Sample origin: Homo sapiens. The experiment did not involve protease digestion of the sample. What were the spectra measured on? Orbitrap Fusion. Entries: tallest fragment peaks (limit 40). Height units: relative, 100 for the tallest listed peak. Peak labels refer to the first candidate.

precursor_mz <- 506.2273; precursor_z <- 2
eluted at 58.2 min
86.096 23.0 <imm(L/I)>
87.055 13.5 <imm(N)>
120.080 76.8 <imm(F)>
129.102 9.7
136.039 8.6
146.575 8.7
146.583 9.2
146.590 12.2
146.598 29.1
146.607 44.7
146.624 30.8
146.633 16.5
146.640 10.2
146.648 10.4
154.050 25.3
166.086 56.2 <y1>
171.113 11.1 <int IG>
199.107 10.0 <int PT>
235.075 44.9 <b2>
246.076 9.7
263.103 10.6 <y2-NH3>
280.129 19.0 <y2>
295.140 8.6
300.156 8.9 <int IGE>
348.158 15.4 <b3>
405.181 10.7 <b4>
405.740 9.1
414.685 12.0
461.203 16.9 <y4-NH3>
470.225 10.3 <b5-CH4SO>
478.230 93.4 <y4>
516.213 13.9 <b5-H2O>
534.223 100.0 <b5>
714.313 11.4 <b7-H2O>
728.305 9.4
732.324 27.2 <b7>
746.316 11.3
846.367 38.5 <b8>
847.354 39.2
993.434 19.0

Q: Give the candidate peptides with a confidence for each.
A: SM(+15.99)IGEPTNF (near certain, 99%)

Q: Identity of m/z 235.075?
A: It is b2 at m/z 235.075: the first 2 residues (SM), charge 1+.

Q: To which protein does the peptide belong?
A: CDC42 small effector protein 2 (CDC42SE2, Q9NRR3), residues 27 to 35.

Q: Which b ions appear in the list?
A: b2, b3, b4, b5, b7 and b8.

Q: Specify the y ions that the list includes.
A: y1, y2 and y4.